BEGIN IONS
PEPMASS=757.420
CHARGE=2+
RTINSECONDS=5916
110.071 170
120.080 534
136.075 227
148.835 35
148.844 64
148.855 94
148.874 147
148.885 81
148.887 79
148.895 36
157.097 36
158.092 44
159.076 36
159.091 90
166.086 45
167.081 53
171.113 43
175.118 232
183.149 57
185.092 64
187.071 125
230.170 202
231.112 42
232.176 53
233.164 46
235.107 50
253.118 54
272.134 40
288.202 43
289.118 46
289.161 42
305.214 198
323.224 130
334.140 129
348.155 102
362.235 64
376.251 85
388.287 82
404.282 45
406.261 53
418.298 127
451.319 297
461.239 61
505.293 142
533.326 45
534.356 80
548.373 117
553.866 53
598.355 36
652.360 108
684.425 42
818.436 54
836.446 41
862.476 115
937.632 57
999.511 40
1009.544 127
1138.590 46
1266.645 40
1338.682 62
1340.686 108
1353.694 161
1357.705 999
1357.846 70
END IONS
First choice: (+304.21)-AEFPSYLLGGR (prob. 99%)
Modifications: a TMTpro tag on the N-terminus | Formula: C64[13C]7H109N15[15N]2O19 | Bonds covered: 7 of 10 | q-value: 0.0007 | Protein: Nipped-B-like protein (Nipbl, Q6KCD5) | Protein positions: 933-943 | Organism: Mus musculus | Neutral mass: 1512.825 Da | Residues the ladder does not order: P4-S5
Labelled peaks: y1 175.118, y3 289.161, y8 862.476, y9 1009.544, y10 1138.590, b1 376.251, b2 505.293, b3 652.360, b5 836.446, b6 999.511, y1-NH3 158.092, y3-NH3 272.134, b5-H2O 818.436, int(PSY) 348.155, int(PSYL) 461.239, F immonium 120.080, Y immonium 136.075, intact tag 305.214

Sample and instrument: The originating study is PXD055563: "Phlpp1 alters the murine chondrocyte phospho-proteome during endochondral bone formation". The specimen is from Mus musculus. Recorded for this sample: material: chondrocytes; extract: total protein (unenriched); fraction: 12. Protease: trypsin. Mass spectrometer: Orbitrap Fusion Lumos.